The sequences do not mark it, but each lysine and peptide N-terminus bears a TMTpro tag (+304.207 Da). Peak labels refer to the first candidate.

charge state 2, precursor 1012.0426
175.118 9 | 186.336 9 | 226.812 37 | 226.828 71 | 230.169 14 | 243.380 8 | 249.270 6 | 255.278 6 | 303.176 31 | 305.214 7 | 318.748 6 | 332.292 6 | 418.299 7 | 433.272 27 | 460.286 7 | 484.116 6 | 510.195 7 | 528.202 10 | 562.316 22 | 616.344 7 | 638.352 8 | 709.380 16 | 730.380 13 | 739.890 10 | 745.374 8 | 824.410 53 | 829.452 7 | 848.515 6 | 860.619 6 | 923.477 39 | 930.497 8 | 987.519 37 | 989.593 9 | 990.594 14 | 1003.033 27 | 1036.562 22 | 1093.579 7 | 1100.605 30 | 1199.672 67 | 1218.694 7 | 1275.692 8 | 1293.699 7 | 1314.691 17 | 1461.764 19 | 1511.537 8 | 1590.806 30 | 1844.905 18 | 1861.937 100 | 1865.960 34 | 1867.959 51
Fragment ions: [(175.118, "y1"), (303.176, "y2"), (616.344, "y5"), (730.380, "y6"), (829.452, "y7"), (930.497, "y8"), (987.519, "y9"), (1100.605, "y10"), (1199.672, "y11"), (1314.691, "y12"), (1461.764, "y13"), (1590.806, "y14"), (433.272, "b1"), (562.316, "b2"), (709.380, "b3"), (824.410, "b4"), (923.477, "b5"), (1036.562, "b6"), (1093.579, "b7"), (1293.699, "b9"), (1275.692, "b9-H2O"), (1003.033, "parent-H2O(2+)"), (305.214, "tag ion")]
Plausible peptides:
1. QEFDVIGTVNALEQR - confident, 99%
Mods: only the fixed ones
Molecular formula: C82[13C]7H144N22[15N]2O29
Calculated mass: 2022.0707 Da
Error: -0.0 ppm
Neutral mass: 2022.071 Da
Stretches of unproven order: A11-E13

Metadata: Protease for the digest: trypsin. MS used: Orbitrap Fusion Lumos.